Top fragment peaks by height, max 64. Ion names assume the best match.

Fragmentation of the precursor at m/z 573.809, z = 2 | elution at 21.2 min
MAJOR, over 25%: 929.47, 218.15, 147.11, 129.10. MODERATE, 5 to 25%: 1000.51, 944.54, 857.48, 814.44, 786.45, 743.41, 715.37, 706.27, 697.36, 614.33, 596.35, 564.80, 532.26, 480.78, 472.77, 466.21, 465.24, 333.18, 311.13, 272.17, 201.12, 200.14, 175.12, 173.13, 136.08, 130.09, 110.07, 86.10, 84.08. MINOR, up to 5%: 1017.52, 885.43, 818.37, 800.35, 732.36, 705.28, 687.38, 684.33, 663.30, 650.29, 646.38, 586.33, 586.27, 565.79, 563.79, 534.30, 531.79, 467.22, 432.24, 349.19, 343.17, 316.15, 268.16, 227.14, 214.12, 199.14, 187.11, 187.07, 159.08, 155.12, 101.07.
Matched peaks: 929.47 = b9, 218.15 = y2, 129.10 = y1-18, 147.11 = y1, 333.18 = y3, 1000.51 = b10, 786.45 = a8, 130.09 = y1-17, 715.37 = b7, 814.44 = b8, 564.80 = parent-18^2+, 480.78 = y9^2+, 84.08 = Imm-K-17, 697.36 = b7-18, 200.14 = y2-18, 614.33 = b6, 201.12 = y2-17, 86.10 = Imm-L/I, 465.24 = b9^2+, 586.33 = a6, 316.15 = y3-17, 349.19 = b7-18^2+, 432.24 = y4, 343.17 = b3, 159.08 = a2, 687.38 = a7, 646.38 = y6, 187.07 = b2
Likeliest peptide: ADRGTITVDAK, almost certain, 99%
Modifications: none
Chemical formula: C47H83N15O18
Bonds covered: 8 of 10
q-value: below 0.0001
Order not fixed by the main ion series: A1-D2, G4-T5

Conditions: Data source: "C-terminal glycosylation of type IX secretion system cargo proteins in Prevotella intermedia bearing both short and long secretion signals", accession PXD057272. Organism: Prevotella intermedia ATCC 25611 = DSM 20706. The sample: strain: ATCC 25611; medium: brain-heart infusion and tryptic soy broth with hemin, vitamin K and cysteine; time: 24 h growth. Protease for the digest: trypsin. Data acquired on Orbitrap Fusion Lumos.